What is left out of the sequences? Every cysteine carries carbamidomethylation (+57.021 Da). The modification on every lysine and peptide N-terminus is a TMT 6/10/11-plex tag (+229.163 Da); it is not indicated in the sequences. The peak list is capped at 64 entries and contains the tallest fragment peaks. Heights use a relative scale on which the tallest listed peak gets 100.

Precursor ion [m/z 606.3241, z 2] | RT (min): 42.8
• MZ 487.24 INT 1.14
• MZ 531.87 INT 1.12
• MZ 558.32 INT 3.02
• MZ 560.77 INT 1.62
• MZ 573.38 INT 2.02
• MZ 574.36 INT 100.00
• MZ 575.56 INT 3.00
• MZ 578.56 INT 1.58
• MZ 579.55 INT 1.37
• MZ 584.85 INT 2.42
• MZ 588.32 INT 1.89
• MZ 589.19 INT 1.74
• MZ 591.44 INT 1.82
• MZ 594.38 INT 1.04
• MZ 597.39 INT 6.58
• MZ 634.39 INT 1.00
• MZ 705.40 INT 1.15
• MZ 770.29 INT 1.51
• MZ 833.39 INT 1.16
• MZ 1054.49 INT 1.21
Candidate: GYALAQM[+15.9949]GR [more likely than not]
Neutral mass: 1210.634 Da
Assignments: 597.39 prec-H2O²⁺

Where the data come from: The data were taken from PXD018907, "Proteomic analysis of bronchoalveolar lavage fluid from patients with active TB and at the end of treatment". Sample source (organism): Homo sapiens. Exploratory study of the host proteome in bronchoalveolar lavage fluid supernatant from tuberculosis patients, comparing active pretreatment TB cases with clinically cured patients at the end of standard 6-month therapy (one of whom later relapsed). All ten patient samples were multiplexed in a single TMT 10-plex set and fractionated into 10 fractions before LC-MS. Conditions of this sample: material: bronchoalveolar lavage fluid supernatant; mixed groups: active TB pretreatment and end of treatment in one TMT set; extract: albumin and IgG depleted, C18 StageTip fractionated peptides; fraction: fraction 4. Protein digestion was performed with trypsin. Note that the data were acquired on Orbitrap Fusion Lumos with CID fragmentation. Low-resolution MS/MS; allow 0.5 m/z on fragment masses.